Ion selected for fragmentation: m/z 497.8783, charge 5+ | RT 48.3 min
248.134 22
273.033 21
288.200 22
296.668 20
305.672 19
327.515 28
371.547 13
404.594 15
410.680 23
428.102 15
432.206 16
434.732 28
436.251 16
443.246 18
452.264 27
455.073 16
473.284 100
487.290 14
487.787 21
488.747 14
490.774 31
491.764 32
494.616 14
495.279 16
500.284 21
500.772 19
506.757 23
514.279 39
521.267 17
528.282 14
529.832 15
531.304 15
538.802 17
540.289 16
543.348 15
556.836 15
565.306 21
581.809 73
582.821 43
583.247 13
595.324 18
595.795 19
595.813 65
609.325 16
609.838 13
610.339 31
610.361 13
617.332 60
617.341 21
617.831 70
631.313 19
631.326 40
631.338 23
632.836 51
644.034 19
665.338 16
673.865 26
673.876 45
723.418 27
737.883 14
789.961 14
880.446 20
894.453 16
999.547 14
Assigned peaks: 288.200 (y2); 305.672 (y5^2); 473.284 (y4); 514.279 (b8^2); 595.813 (b9^2); 610.339 (y5); 631.326 (b10^2); 723.418 (y6)
Match: (+42.01)-MDNRKRLAYAIIQFLHGQLR
Conf.: 90%
Mods: acetylation on the N-terminus | Elemental formula: C111H181N35O28S | Precursor error: +0.6 ppm | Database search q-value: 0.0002 | Protein: Small glutamine-rich tetratricopeptide repeat-containing protein alpha (Sgta, Q8BJU0) | Taxon: Mus musculus | Precursor neutral mass: 2484.355 Da | Residues whose order the peaks leave open: M1-A8, I11-F14, G17-Q18, L19-R20

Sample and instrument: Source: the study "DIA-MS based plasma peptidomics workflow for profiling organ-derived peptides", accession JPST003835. The specimen is from Mus musculus. The sample: material: cerebellum; extract: endogenous peptide extract. No enzymatic digestion preceded the measurement of these peptides. Mass spectrometer used: timsTOF HT.